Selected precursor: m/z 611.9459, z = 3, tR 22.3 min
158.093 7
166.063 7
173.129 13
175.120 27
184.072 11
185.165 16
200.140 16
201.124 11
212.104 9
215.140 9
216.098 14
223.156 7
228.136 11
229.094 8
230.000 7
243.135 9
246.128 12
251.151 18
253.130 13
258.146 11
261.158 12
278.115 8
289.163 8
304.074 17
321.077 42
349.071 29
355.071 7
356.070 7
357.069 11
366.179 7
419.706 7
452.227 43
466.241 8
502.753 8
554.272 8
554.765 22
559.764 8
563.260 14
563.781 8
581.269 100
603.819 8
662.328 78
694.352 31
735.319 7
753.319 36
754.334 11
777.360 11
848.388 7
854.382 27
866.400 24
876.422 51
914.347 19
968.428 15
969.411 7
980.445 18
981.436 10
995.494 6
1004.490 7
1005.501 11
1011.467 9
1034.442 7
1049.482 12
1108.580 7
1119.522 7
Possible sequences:
  TNIHDN[Deamidated]GINC[Carbamidomethyl]LEYNR, probability 95%
Modifications: deamidation on N6 and carbamidomethylation on C10
Theoretical neutral mass: 1832.8112 Da
Precursor error: +2.6 ppm
Matched intensity: 37%
Measured neutral mass: 1832.816 Da
Order taken from the database: T1-N2, I3-H4, N6-G7, L11-E12
Peak annotations: 158.093 -> y1-NH3 | 175.120 -> y1 | 216.098 -> b2 | 289.163 -> y2 | 366.179 -> int. IHD | 452.227 -> y3 | 466.241 -> b4 | 563.260 -> b5-H2O | 581.269 -> b5 | 694.352 -> y5 | 753.319 -> b7 | 848.388 -> b8-H2O | 854.382 -> y6 | 866.400 -> b8 | 968.428 -> y7 | 980.445 -> b9

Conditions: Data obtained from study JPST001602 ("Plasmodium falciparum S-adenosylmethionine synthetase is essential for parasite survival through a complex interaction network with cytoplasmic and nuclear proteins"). Enzyme used for proteolysis: trypsin. Fragmentation = HCD.